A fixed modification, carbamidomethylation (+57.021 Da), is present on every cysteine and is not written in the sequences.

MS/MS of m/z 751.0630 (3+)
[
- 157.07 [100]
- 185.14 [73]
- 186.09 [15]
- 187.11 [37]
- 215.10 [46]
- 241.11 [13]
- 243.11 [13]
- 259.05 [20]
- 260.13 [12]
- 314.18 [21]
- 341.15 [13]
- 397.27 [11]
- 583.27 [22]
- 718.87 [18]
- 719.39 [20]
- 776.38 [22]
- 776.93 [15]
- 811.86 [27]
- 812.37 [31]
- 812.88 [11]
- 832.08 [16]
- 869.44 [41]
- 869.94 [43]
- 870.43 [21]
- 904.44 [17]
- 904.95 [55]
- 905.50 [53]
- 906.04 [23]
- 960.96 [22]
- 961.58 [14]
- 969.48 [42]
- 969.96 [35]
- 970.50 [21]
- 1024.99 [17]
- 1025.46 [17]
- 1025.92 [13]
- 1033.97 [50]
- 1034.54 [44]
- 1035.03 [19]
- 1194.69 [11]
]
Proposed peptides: {"ALEEAN[Deamidated]ADLEVKIRDWHLK": "85%", "another sequence or form": "15%"}
Precursor error: +1.2 ppm | Intensity explained: 48% | Backbone bonds with an ion: 10 of 18 | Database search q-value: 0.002 | Protein match: Keratin, type I cytoskeletal 13 (KRT13, P13646) | Residues: 124-142 | Protein's organism: Homo sapiens | Measured neutral mass: 2250.167 Da
What each peak is: 397.27 [y3] | 583.27 [y4] | 1194.69 [y9] | 719.39 [y11(2+)] | 776.38 [y12(2+)] | 812.37 [y13(2+)] | 869.94 [y14(2+)] | 904.95 [y15(2+)] | 969.48 [y16(2+)] | 1033.97 [y17(2+)] | 185.14 [b2] | 314.18 [b3] | 243.11 [y2-NH3] | 1024.99 [y17-H2O(2+)] | 157.07 [a2]

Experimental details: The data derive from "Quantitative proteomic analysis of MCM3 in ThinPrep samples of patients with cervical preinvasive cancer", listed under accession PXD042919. The sample was taken from Homo sapiens. Recorded for this sample: material: cervical cytology cells (ThinPrep liquid-based sample); method: Orbitrap Fusion Lumos, DDA. Proteolysis was carried out with trypsin. Fragment m/z values are accurate only to about 0.5.